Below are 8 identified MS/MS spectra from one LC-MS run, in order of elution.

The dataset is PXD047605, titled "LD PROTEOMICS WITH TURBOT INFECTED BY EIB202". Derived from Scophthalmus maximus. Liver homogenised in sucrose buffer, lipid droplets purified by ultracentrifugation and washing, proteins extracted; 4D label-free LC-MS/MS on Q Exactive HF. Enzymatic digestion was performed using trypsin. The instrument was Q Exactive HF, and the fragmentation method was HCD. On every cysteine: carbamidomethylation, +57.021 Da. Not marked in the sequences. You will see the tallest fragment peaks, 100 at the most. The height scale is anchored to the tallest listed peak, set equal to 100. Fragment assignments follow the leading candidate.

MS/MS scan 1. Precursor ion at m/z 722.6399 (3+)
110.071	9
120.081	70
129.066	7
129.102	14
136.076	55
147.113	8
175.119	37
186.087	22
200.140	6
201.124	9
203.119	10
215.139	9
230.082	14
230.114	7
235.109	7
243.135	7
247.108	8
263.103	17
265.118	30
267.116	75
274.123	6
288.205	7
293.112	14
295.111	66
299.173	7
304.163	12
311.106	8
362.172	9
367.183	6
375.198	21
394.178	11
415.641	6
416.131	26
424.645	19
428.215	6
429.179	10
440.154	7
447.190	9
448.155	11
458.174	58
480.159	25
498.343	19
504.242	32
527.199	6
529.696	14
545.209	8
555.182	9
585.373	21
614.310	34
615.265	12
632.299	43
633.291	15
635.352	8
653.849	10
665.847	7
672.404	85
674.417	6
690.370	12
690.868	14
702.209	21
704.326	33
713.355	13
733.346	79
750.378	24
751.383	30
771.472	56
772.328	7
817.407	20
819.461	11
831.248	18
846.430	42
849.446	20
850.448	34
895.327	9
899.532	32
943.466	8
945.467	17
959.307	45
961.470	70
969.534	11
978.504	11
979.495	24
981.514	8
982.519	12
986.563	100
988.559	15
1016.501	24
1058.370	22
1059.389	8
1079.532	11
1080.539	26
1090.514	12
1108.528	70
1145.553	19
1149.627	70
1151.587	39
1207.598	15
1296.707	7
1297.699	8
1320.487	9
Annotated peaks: 120.081: immonium F | 136.076: immonium Y | 175.119: y1 | 247.108: b2-CH4SO | 304.163: y2 | 311.106: b2 | 362.172: VFD internal | 367.183: y6²⁺ | 375.198: y3 | 440.154: b3 | 504.242: y4 | 555.182: b4 | 615.265: y5-NH3 | 632.299: y5 | 702.209: b5 | 733.346: y6 | 831.248: b6 | 846.430: y7 | 959.307: b7 | 961.470: y8 | 1058.370: b8 | 1090.514: y9-H2O | 1108.528: y9 | 1207.598: y10 | 1320.487: b10
Suggested sequence: YM(+15.99)EDM(+15.99)EQVFDLTQEAER (99%)
Precursor mass error: +2.3 ppm
Bond coverage: 15 of 16
Likely also present: EYATEVDVDFVR/2 at m/z 721.84, with 293.112: b2 | 635.352: y5 | 750.378: y6 | 849.446: y7 | 1079.532: y9

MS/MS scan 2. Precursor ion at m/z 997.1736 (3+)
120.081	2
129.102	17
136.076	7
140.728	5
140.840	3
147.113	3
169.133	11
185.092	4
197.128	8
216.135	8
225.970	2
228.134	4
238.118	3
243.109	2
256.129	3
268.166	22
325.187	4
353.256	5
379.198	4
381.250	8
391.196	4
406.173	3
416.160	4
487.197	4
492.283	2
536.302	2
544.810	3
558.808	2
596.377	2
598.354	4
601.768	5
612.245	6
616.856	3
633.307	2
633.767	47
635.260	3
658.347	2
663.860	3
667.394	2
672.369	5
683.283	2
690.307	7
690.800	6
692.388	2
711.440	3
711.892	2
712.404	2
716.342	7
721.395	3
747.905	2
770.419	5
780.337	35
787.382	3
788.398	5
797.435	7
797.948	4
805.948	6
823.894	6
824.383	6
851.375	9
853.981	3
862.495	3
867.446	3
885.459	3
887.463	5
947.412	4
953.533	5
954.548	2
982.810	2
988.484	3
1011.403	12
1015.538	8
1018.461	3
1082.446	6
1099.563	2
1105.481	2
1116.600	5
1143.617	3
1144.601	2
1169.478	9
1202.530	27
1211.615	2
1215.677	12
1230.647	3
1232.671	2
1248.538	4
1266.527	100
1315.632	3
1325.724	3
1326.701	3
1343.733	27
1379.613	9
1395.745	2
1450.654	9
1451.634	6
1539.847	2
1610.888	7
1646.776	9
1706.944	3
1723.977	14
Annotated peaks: 129.102: y1-H2O | 136.076: immonium Y | 147.113: y1 | 169.133: PV-CO internal | 185.092: PS internal | 197.128: PV internal | 216.135: SK internal | 228.134: LN internal | 238.118: PSA-H2O internal | 243.109: NQ internal | 256.129: PSA internal | 268.166: PVA internal | 325.187: VQP internal | 381.250: PVAL internal | 391.196: QYV internal | 406.173: NQY internal | 416.160: PSAC internal | 487.197: PSACA internal | 558.808: b10²⁺ | 598.354: b6 | 601.768: y12-CH4SO²⁺ | 612.245: y5 | 633.767: y12²⁺ | 663.860: b12-NH3²⁺ | 672.369: b12²⁺ | 683.283: y6 | 690.307: y13²⁺ | 711.440: b7 | 711.892: b13-H2O²⁺ | 716.342: y7-CH4SO | 770.419: b14²⁺ | 780.337: y7 | 797.435: b15-NH3²⁺ | 805.948: b15²⁺ | 823.894: y16²⁺ | 851.375: y8 | 853.981: b16-NH3²⁺ | 862.495: b16²⁺ | 947.412: y9-CH4SO | 953.533: b9 | 1011.403: y9 | 1082.446: y10 | 1099.563: b10-NH3 | 1105.481: y11-CH4SO | 1116.600: b10 | 1169.478: y11 | 1202.530: y12-CH4SO | 1215.677: b11 | 1266.527: y12 | 1325.724: b12-H2O | 1326.701: b12-NH3 | 1343.733: b12 | 1379.613: y13 | 1450.654: y14 | 1539.847: b14 | 1610.888: b15 | 1646.776: y16 | 1706.944: b16-NH3 | 1723.977: b16
Suggested sequence: LSKPATLNQYVQPVALPSACAPAGTM(+15.99)CK (99%)
Precursor mass error: +4.0 ppm
Bond coverage: 17 of 27

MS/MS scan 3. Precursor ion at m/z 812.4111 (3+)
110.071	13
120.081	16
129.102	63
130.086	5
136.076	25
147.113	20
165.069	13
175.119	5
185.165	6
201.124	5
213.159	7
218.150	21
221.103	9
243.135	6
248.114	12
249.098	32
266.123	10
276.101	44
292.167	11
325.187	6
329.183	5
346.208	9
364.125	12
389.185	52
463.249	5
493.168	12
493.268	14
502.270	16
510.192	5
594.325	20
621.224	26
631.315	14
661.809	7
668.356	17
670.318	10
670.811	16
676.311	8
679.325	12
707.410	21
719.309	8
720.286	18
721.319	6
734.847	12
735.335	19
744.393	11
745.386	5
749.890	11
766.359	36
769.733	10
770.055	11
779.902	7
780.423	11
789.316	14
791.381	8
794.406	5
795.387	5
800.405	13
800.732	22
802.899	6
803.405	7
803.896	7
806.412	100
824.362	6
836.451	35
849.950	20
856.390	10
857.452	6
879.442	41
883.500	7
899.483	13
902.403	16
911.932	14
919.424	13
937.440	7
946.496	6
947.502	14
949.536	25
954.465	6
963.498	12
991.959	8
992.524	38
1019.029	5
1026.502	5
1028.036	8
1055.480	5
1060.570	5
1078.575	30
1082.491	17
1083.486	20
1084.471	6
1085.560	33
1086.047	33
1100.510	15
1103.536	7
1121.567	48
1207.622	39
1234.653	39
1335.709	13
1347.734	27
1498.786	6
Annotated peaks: 110.071: immonium H | 120.081: immonium F | 129.102: y1-H2O | 130.086: y1-NH3 | 136.076: immonium Y | 147.113: y1 | 201.124: y2-NH3 | 218.150: y2 | 243.135: EL internal | 248.114: b2-H2O | 249.098: b2-NH3 | 266.123: b2 | 292.167: YK internal | 329.183: y3-NH3 | 346.208: y3 | 364.125: b3-NH3 | 493.168: b4-NH3 | 493.268: y4 | 510.192: b4 | 594.325: y5 | 621.224: b5-NH3 | 668.356: y11²⁺ | 670.318: b11-H2O²⁺ | 670.811: b11-NH3²⁺ | 679.325: b11²⁺ | 707.410: y6 | 719.309: b6-H2O | 720.286: b6-NH3 | 734.847: b12-H2O²⁺ | 735.335: b12-NH3²⁺ | 749.890: y12²⁺ | 791.381: b13-H2O²⁺ | 806.412: p-H2O³⁺ | 824.362: b7 | 836.451: y7 | 849.950: y14²⁺ | 856.390: b14-NH3²⁺ | 899.483: y15²⁺ | 919.424: b8-H2O | 937.440: b8 | 949.536: y8 | 963.498: y16²⁺ | 1019.029: y17-H2O²⁺ | 1028.036: y17²⁺ | 1060.570: y9-H2O | 1078.575: y9 | 1082.491: b9-H2O | 1083.486: b9-NH3 | 1085.560: y18²⁺ | 1100.510: b9 | 1207.622: y10 | 1335.709: y11 | 1498.786: y12
Suggested sequence: QHDEQVSLYKEELELTFQAK (99%)
Precursor mass error: +4.0 ppm
Bond coverage: 18 of 19
Likely also present: M(+15.99)QLLEIISTDQTSK/2 at m/z 811.92, with 276.101: b2 | 389.185: b3 | 463.249: y4 | 502.270: b4 | 631.315: b5 | 744.393: b6 | 766.359: y7 | 879.442: y8 | 992.524: y9 | 1121.567: y10 | 1234.653: y11 | 1347.734: y12

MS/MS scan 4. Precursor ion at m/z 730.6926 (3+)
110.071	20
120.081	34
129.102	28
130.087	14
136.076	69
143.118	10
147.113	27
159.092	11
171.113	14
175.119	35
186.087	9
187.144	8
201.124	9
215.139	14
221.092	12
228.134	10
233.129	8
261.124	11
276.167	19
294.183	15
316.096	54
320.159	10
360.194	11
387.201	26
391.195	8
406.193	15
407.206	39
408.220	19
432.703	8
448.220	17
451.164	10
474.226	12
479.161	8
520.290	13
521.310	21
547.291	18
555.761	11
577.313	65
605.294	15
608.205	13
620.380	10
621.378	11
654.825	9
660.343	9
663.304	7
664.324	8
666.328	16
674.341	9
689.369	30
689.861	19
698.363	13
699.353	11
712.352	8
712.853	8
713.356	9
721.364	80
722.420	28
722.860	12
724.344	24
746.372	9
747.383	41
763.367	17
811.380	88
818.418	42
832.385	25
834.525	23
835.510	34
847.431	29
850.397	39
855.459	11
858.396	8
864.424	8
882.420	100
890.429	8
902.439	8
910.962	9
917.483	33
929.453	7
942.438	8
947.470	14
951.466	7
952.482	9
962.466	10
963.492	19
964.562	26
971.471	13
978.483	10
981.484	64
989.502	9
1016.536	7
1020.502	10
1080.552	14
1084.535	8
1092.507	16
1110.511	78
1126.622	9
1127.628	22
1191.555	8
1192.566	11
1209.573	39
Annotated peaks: 136.076: immonium Y | 143.118: VA-CO internal | 171.113: VA internal | 175.119: y1 | 201.124: VT internal | 221.092: b2 | 228.134: VQ internal | 233.129: PY-CO internal | 261.124: PY internal | 276.167: y2 | 320.159: b3 | 360.194: PYV internal | 406.193: y7²⁺ | 407.206: y3 | 432.703: y8-H2O²⁺ | 448.220: b4 | 520.290: y4 | 547.291: b5 | 577.313: y5 | 724.344: y6 | 747.383: y7-CH4SO | 763.367: b7 | 811.380: y7 | 818.418: y8-CH4SO | 832.385: b8-H2O | 850.397: b8 | 882.420: y8 | 917.483: y9-CH4SO | 981.484: y9 | 1080.552: y10 | 1092.507: b10-H2O | 1110.511: b10 | 1191.555: b11-H2O | 1192.566: b11-NH3 | 1209.573: b11
Suggested sequence: YGVQVTDSPYVVASM(+15.99)GIMTR (99%)
Precursor mass error: +2.9 ppm
Bond coverage: 16 of 19

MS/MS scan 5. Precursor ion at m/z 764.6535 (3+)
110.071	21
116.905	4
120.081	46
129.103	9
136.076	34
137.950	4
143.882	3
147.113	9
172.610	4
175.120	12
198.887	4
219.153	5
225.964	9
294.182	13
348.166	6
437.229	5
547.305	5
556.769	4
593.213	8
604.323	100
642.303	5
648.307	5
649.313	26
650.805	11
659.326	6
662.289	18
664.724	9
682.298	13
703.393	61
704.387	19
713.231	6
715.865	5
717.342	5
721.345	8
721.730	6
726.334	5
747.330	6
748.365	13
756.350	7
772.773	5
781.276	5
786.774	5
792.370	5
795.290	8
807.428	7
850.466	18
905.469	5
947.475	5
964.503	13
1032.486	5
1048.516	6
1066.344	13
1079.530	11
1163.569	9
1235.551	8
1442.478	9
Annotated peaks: 110.071: immonium H | 120.081: immonium F | 136.076: immonium Y | 175.120: y1 | 547.305: y4 | 604.323: y5 | 664.724: b11²⁺ | 703.393: y6 | 713.231: b12-NH3²⁺ | 786.774: b13-NH3²⁺ | 795.290: b13²⁺ | 850.466: y7 | 947.475: y8-NH3 | 964.503: y8 | 1066.344: b9 | 1079.530: y9 | 1442.478: b12
Suggested sequence: YSDEHGDM(+15.99)DFDNFVGCLVR (90%)
Precursor mass error: +5.6 ppm
Bond coverage: 8 of 18

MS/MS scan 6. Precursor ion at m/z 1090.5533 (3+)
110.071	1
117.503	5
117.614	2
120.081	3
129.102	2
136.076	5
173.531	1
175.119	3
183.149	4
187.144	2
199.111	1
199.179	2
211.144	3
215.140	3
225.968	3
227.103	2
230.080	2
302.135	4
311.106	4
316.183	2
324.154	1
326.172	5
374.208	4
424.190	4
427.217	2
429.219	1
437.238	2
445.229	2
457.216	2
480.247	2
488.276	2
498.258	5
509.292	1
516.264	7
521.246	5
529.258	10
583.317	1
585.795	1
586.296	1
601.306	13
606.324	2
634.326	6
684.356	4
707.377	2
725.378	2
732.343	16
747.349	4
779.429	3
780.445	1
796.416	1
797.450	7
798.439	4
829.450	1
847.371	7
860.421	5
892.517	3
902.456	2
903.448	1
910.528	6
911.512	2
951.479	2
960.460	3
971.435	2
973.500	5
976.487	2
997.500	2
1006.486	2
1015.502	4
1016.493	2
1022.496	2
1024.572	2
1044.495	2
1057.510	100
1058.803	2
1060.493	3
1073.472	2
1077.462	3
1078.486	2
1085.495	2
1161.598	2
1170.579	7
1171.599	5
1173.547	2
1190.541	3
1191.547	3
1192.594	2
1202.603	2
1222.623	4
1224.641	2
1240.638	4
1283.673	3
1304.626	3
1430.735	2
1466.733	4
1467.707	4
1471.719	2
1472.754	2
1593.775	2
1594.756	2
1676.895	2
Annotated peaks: 136.076: immonium Y | 175.119: y1 | 183.149: PI-CO internal | 187.144: a2 | 211.144: PI internal | 215.140: b2 | 227.103: EP internal | 302.135: TEA internal | 311.106: YM(+15.99) internal | 316.183: b3 | 324.154: PEP internal | 326.172: PLD internal | 374.208: PIY internal | 424.190: y8²⁺ | 427.217: b4-H2O | 429.219: y4-H2O | 437.238: PEPI internal | 445.229: b4 | 498.258: b5-H2O | 516.264: b5 | 529.258: y10²⁺ | 585.795: y11²⁺ | 586.296: y11²⁺ iso1 | 601.306: y6 | 634.326: PIYM(+15.99)L internal | 684.356: b7 | 732.343: y7 | 779.429: b8-H2O | 797.450: b8 | 847.371: y8 | 892.517: b9-H2O | 902.456: y16²⁺ | 910.528: b9 | 960.460: y9 | 1006.486: y18-H2O²⁺ | 1015.502: y18²⁺ | 1024.572: b10 | 1057.510: y10 | 1170.579: y11 | 1222.623: b12-H2O | 1240.638: b12 | 1283.673: y12 | 1430.735: y13 | 1466.733: b14 | 1593.775: y14 | 1676.895: b16
Suggested sequence: TITEAPALLNSEPEPIYM(+15.99)LIPLDMPGANSR (99%)
Precursor mass error: +0.6 ppm
Bond coverage: 20 of 29

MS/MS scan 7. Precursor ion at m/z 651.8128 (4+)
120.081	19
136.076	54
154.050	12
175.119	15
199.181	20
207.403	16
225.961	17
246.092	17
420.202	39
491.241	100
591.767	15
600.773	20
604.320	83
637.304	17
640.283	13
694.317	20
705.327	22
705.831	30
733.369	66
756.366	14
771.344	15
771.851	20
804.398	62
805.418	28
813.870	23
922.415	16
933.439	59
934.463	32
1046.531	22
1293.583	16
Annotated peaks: 120.081: immonium F | 136.076: immonium Y | 175.119: y1 | 246.092: NM internal | 420.202: y3 | 491.241: y4 | 604.320: y5 | 637.304: b6 | 694.317: b7 | 733.369: y6 | 804.398: y7 | 933.439: y8 | 1046.531: y9
Suggested sequence: FSAM(+15.99)LAGYQNTINMLEAELANMR (90%)
Precursor mass error: +1.5 ppm
Bond coverage: 10 of 22

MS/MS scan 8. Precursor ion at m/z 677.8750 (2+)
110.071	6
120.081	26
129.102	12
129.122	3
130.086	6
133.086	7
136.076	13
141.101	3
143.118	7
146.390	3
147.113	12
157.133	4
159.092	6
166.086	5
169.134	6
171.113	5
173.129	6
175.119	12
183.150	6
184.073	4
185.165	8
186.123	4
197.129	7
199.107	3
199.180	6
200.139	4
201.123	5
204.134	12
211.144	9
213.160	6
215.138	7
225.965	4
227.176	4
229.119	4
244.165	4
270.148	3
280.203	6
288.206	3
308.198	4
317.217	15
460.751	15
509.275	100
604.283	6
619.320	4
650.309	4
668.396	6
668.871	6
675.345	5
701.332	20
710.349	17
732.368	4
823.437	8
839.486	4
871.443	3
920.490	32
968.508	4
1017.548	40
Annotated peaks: 120.081: immonium F | 129.102: y1-H2O | 130.086: y1-NH3 | 143.118: IG-CO internal | 147.113: y1 | 171.113: IG internal | 183.150: LP-CO internal | 186.123: y2-H2O | 197.129: a2 | 199.180: IL-CO internal | 201.123: DI-CO internal | 204.134: y2 | 211.144: LP internal | 227.176: IL internal | 229.119: DI internal | 308.198: LPP internal | 317.217: y3 | 460.751: y8²⁺ | 509.275: y9²⁺ | 604.283: PLMFD internal | 668.871: p-H2O²⁺ | 701.332: PPLMFD internal | 710.349: y6 | 823.437: y7 | 920.490: y8 | 1017.548: y9
Suggested sequence: (-17.03)-QILPPLMFDIGK (99%)
Precursor mass error: -0.9 ppm
Bond coverage: 7 of 11